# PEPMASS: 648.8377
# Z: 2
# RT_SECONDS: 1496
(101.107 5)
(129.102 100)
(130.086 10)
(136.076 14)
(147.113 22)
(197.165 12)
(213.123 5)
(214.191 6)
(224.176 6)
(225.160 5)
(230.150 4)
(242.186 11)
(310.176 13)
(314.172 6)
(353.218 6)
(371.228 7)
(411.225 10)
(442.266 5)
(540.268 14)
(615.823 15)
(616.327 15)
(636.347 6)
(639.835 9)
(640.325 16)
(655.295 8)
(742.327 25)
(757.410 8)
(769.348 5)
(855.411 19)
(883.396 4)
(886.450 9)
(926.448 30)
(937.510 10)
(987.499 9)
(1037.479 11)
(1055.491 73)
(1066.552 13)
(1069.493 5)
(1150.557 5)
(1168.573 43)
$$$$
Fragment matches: 147.113 -> y1; 310.176 -> y2; 411.225 -> y3; 540.268 -> y4; 655.295 -> y5; 742.327 -> y6; 855.411 -> y7; 926.448 -> y8; 1055.491 -> y9; 1168.573 -> y10; 242.186 -> b2; 371.228 -> b3; 442.266 -> b4; 757.410 -> b7; 886.450 -> b8; 987.499 -> b9; 1150.557 -> b10; 129.102 -> y1-H2O; 130.086 -> y1-NH3; 1037.479 -> y9-H2O; 224.176 -> b2-H2O; 225.160 -> b2-NH3; 353.218 -> b3-H2O; 101.107 -> a1; 214.191 -> a2; 639.835 -> prec-H2O^2+; 640.325 -> prec-NH3^2+; 314.172 -> int. LEA; 136.076 -> imm. Y
First choice: KLEALSDETYK
Estimated probability: 0.99
Calculated mass: 1295.6609 Da; Explained intensity: 84%; Neutral mass: 1295.661 Da; Stretches of unproven order: none

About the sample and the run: Sample from Prevotella intermedia ATCC 25611 = DSM 20706. Sample conditions: strain: ATCC 25611. Protease for the digest: trypsin. These spectra were measured on Orbitrap Fusion Lumos.